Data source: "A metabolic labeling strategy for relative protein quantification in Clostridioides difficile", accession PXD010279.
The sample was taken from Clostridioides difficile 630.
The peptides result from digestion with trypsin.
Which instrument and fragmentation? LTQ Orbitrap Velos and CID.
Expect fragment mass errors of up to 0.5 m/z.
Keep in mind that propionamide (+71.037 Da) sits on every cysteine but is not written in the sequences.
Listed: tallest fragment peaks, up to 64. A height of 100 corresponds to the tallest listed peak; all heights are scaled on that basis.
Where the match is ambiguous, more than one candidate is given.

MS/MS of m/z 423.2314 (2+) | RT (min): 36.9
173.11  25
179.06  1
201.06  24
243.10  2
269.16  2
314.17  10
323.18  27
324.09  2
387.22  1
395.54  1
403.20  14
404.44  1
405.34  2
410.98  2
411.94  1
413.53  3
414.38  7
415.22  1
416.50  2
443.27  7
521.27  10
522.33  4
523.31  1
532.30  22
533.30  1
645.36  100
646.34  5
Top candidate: SIIEPMR, good, 95%
Theoretical neutral mass: 844.4477 Da
Precursor mass error: +0.7 ppm
Bonds covered: 3 of 6
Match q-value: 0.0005
Protein: Oxidative stress glutamate synthase (CD630_08280, Q18A21)
Location: 103-109
Species: Clostridioides difficile
Order taken from the database: S1-I2, P5-R7
Explained peaks:
y3: 403.20
y4: 532.30
y5: 645.36
y5++: 323.18
b2: 201.06
b3: 314.17
b4: 443.27
a2: 173.11
precursor-H2O++: 414.38
y4 isotope: 533.30
y5 isotope: 646.34